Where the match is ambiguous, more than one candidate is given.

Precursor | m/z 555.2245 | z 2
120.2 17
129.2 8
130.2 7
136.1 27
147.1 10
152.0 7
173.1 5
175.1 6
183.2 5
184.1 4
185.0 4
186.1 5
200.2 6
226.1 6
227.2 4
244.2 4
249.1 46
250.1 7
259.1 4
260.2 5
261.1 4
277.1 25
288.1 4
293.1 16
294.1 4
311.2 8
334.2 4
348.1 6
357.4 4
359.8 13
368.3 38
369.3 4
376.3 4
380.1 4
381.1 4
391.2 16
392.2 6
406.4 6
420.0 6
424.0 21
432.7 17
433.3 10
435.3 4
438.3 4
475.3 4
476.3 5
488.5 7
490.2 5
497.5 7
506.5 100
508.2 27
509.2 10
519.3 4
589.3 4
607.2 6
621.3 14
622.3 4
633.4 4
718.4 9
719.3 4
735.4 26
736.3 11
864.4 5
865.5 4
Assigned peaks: {"120.2": "Imm-F", "129.2": "y(1)-H2O", "147.1": "y(1)", "259.1": "y(2)-NH3", "260.2": "b(2)", "391.2": "y(3) or b(3)", "433.3": "b(7)-H3PO4++", "506.5": "precursor-H3PO4++", "621.3": "y(5)-H3PO4 or b(5)-H3PO4"}
Peptide candidates:
- KMMT[+79.9663]FDEK [95%]
Modified residues: phosphorylation on T4
Precursor mass error: +0.9 ppm
Order not fixed by the main ion series: K1-M2, M3-E7

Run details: This one is from Mus musculus. MS used: Orbitrap Fusion Lumos. Fragment masses are of low resolution, good to about 0.5 m/z.